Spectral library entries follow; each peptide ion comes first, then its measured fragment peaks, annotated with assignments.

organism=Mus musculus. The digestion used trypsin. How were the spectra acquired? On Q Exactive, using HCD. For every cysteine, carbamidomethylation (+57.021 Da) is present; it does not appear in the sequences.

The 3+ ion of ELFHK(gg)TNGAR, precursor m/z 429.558
91.054 5
97.663 5
102.055 27 a(1)+
110.071 51 imm H
112.086 4 imm R-NH3
115.050 59
119.049 5
120.081 100 imm F
122.011 5
129.102 38
130.065 20
130.086 18
136.076 35
141.066 5
141.102 45
147.112 26
158.093 6 y(1)-NH3+
175.119 42 y(1)+
197.128 69
215.139 72 a(2)+
225.124 16 b(2)-H2O+
234.145 25
240.135 5
243.133 6 b(2)+
246.155 8 y(2)+
257.139 17
268.108 7
285.135 29
303.177 99 y(3)+
310.833 7
329.842 7
333.689 16
347.689 8
352.195 8
359.026 29
363.697 7
372.207 18
379.868 7
380.199 9
381.213 24
384.208 18
385.539 61
389.204 26
392.212 28
392.720 6
398.214 6
398.542 34
398.872 72
400.193 9 y(4)-NH3+
400.718 98
404.547 96
412.211 27
417.219 69 y(4)+
417.884 8
418.214 9
420.723 37
440.231 6 y(7)-H2O++
440.721 7 y(7)-NH3++
449.237 48 y(7)++
452.243 6
455.452 14
455.656 10
455.859 8
465.751 8
481.255 22
487.281 10
494.259 26
509.252 21 b(4)-H2O+
514.261 9 y(8)-NH3++
518.267 48 y(5)+
522.772 61 y(8)++
526.278 10
544.277 38
557.555 8
568.797 7
577.807 79
579.813 7
606.321 32
615.312 9
637.338 8
646.358 16
731.422 8
743.400 26
760.406 24 y(6)+
Certainty: 99%

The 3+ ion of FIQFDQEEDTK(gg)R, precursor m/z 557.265
115.050 2
115.086 1
120.081 100 imm F
129.065 2
129.102 7
130.085 2
131.117 2
133.060 5
136.075 6
141.065 1
141.102 2
147.112 2
173.128 2
175.119 23 y(1)+
199.108 2
201.123 5
227.066 2
227.103 3
230.129 5
231.113 14
233.164 83 a(2)+
235.106 1 int FD-CO
241.082 5
242.150 8 int IQ
244.092 6 int DQ
248.139 12 int QF-CO
259.107 7
261.159 16 b(2)+
263.101 3 int FD
276.133 3 int QF
328.117 2
344.175 2
354.176 2
356.108 5
372.687 1 y(5)-H2O++
373.147 7
374.134 10
382.729 2
389.218 13 b(3)+
391.161 16 int QFD
417.257 10 y(2)+
434.200 1
437.202 1 y(6)-H2O++
444.703 1
473.218 2
492.228 2
501.230 7 y(7)-H2O++
502.187 2
510.237 1 y(7)++
510.737 2 y(7)++ isotope
518.303 25 y(3)+
519.300 2
524.628 2
532.228 1
536.285 2 b(4)+
541.230 5
550.241 2
550.735 2
566.832 2
567.754 2 y(8)++
615.322 2 y(4)-H2O+
633.330 36 y(4)+
639.781 2
641.299 2
648.344 2
651.312 2 b(5)+
668.310 2
668.799 1
687.311 6
687.798 5
696.312 35 y(10)-H2O++
697.305 4
705.334 2
744.363 9 y(5)-H2O+
745.346 2 y(5)-NH3+
747.347 2
762.372 36 y(5)+
764.450 4
873.404 6 y(6)-H2O+
891.416 26 y(6)+
1001.473 2
1002.449 6 y(7)-NH3+
1019.467 7 y(7)+
1134.503 15 y(8)+
1281.568 3 y(9)+
Certainty: 99%

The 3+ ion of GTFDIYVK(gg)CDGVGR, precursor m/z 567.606
119.049 2
120.081 100 imm F
129.102 14
131.081 25 a(2)+
133.043 2 imm C(cam)
136.076 41 imm Y
141.065 3 b(2)-H2O+
141.102 7
147.113 2
159.076 21 b(2)+
175.119 9 y(1)+
185.165 5
201.123 14 int DI-CO
203.120 3
215.114 5 y(2)-NH3+
217.096 5
221.128 7
229.118 11 int DI
232.140 20 y(2)+
235.107 6 int FD-CO
235.144 20 int YV-CO
249.159 10 int IY-CO
260.139 2
263.102 21 int FD
263.138 7 int YV
264.137 2
271.140 7
277.155 9 int IY
288.134 9 b(3)-H2O+
331.208 3 y(3)+
342.211 2 int VK(gg)
347.158 2
364.152 2 int TFD
369.176 2
370.210 2
371.241 2
376.185 10 int FDI
388.229 40 y(4)+
392.181 12 int DIY
396.195 9
403.166 8 b(4)-H2O+
421.172 8 b(4)+
424.704 11
435.696 2
444.214 2 y(7)-H2O++
446.231 2
453.215 39 y(7)++
488.251 3
502.235 2
502.750 22 y(8)++
503.254 35 y(5)+
505.277 5 int YVK(gg)
506.266 2
516.242 3 b(5)-H2O+
518.203 2 int K(gg)CD
525.237 2
527.262 2
539.254 2
549.245 5
583.800 2
584.283 22 y(9)++
634.293 2
640.825 6 y(10)++
641.316 7
646.273 2
663.286 66 y(6)+
679.310 2 b(6)-H2O+
715.349 3
731.869 3
758.432 2
791.383 6
905.425 55 y(7)+
1004.495 29 y(8)+
1167.558 16 y(9)+
Certainty: 99%